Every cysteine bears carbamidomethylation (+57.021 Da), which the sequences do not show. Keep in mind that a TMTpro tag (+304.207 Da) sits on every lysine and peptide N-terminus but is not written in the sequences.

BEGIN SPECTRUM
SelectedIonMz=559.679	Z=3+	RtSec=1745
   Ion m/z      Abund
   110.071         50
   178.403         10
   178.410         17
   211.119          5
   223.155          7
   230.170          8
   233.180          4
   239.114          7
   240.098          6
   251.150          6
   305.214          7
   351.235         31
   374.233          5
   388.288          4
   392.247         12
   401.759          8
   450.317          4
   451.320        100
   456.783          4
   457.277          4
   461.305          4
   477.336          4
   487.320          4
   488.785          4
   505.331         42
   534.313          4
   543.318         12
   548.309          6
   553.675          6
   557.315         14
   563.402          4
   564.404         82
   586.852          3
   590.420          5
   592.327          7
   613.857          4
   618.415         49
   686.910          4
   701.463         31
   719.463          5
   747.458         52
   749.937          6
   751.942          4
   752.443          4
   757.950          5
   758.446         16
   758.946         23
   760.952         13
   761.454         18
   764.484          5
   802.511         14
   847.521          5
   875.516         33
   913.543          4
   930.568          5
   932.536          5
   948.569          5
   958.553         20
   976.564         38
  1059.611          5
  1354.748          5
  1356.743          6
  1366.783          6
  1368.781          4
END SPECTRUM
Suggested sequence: SLLEQTHLK [99%]
Mods: only the fixed ones
Chemical formula: C63[13C]14H131N15[15N]4O21
Share of listed intensity explained: 76%
Source protein: Heat shock protein 105 kDa (HSPH1, Q92598)
Protein positions: 323-331
Organism: Homo sapiens
Cleavage: one end was not made by the enzyme
Stretches of unproven order: none
What each peak is: imm. H 110.071, int. TH-CO 211.119, int. HL-CO 223.155, int. TH 239.114, int. HL 251.150, intact tag 305.214, y3++ 351.235, b1+ 392.247, y4++ 401.759, y1+ 451.320, y5-H2O++ 456.783, y5-NH3++ 457.277, a2+ 477.336, b2-H2O+ 487.320, b2+ 505.331, b7-H2O++ 548.309, prec-H2O+++ 553.675, b7++ 557.315, y2+ 564.404, y7++ 586.852, a3+ 590.420, b8++ 613.857, b3+ 618.415, y3+ 701.463, a4+ 719.463, b4+ 747.458, y4+ 802.511, a5+ 847.521, b5+ 875.516, y5-NH3+ 913.543, y5+ 930.568, a6+ 948.569, b6-H2O+ 958.553, b6+ 976.564, y6+ 1059.611

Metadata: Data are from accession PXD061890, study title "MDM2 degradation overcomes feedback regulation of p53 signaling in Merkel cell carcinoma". Taxon: Homo sapiens. Cells lysed in 8 M urea/EPPS, reduced (TCEP), alkylated (iodoacetamide), methanol-chloroform precipitated, trypsin digested, TMT labelled and fractionated; analysed on Orbitrap Fusion Lumos. Cleaved with trypsin. Instrument and fragmentation method: Orbitrap Fusion Lumos, HCD.